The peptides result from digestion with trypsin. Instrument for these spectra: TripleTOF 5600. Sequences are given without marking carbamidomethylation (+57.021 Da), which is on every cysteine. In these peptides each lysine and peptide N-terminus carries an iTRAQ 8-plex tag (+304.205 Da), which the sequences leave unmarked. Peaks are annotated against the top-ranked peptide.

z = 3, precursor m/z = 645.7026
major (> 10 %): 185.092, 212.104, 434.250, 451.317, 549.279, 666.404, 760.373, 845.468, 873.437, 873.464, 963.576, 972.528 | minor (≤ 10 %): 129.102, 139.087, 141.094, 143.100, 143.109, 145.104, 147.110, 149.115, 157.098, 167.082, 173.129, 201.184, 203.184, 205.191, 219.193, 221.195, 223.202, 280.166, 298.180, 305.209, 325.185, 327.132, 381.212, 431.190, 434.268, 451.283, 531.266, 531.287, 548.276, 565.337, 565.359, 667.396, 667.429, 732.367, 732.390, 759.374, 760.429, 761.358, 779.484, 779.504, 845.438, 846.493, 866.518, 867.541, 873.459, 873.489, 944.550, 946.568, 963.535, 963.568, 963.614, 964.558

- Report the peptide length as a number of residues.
  12 amino acid residues.

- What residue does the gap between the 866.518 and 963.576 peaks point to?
  Gap: 97.058 | Match: proline (P) | Residue mass: 97.053

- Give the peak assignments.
  451.317,y1
565.359,y2
666.404,y3
779.484,y4
866.518,y5
963.576,y6
434.250,b1
549.279,b2
760.373,b4
873.464,b5
972.528,b6
531.266,b2-H2O
845.468,a5
157.098,int. PS-CO
167.082,int. PS-H2O
185.092,int. PS
212.104,int. PN
325.185,int. PNL
305.209,cleaved tag

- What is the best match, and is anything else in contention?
  EDPNLVPSITNK
Match probability: 99%